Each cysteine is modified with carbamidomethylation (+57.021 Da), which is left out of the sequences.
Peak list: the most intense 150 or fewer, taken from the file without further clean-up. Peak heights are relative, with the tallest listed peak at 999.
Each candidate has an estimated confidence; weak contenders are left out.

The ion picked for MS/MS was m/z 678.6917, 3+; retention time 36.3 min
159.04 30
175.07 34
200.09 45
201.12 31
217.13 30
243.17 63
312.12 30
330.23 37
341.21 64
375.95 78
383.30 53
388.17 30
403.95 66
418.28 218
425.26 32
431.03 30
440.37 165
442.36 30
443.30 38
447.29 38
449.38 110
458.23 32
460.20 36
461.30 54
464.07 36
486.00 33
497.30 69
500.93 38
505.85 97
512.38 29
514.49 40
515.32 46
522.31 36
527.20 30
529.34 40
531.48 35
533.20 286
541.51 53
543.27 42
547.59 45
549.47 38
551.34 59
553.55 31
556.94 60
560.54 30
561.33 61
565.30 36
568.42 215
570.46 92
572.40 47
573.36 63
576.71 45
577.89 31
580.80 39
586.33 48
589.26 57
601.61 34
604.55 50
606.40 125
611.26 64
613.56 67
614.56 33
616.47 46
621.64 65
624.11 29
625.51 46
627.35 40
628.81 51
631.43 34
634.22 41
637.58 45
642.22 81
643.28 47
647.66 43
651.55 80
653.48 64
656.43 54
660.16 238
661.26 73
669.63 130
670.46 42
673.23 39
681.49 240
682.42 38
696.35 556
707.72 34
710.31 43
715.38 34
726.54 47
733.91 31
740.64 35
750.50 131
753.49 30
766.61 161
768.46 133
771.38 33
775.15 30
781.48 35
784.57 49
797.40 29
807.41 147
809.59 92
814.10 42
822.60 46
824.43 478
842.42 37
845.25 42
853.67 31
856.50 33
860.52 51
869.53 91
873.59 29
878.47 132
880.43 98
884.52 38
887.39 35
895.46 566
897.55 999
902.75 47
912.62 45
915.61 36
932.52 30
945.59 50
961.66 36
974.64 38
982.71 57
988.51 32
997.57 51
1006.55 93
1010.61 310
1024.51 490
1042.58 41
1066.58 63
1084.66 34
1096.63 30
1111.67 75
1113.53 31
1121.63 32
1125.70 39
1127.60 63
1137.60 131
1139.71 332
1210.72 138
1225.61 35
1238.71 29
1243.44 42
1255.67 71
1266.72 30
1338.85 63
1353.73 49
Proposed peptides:
1) RLINALSELEAQYDGSVR [very strong]
Monoisotopic mass: 2033.0542 Da
Bond coverage: 12 of 17
Neutral mass: 2033.053 Da
Stretches of unproven order: R1-I3, N4-A5, G15-V17
Assignments:
175.07 → y1
383.30 → b3
418.28 → y4
449.38 → b8 2+
505.85 → b9 2+
515.32 → y5-H2O
533.20 → y5
568.42 → b5
570.46 → b10 2+
681.49 → b6
682.42 → b6 M+1
696.35 → y6
750.50 → b7-H2O
768.46 → b7
807.41 → y7-NH3
824.43 → y7
869.53 → a8
878.47 → y8-NH3
895.46 → y8
897.55 → b8
1010.61 → b9
1024.51 → y9
1137.60 → y10
1139.71 → b10
1210.72 → b11
1266.72 → y11
1338.85 → b12
1353.73 → y12

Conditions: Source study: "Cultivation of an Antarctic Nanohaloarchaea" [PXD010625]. Cell pellet bead-beaten in RIPA buffer; proteins separated on 3-8% Tris-acetate gel, silver-stained, sliced by size range, reduced, alkylated, trypsin-digested in gel; nanoLC-MS/MS on Orbitrap Fusion Lumos. The sample: run type: fraction series; organism: Candidatus Nanohaloarchaeum antarcticus with Halorubrum lacusprofundi (enrichment co-culture); material: cells (whole cell protein extract); extract: SDS-PAGE gel slice, in-gel trypsin digest; fraction: gel slice 95-175 kDa. Cleavage enzyme: trypsin. Acquisition instrument: Orbitrap Fusion Lumos. Fragment masses are of low resolution, good to about 0.5 m/z.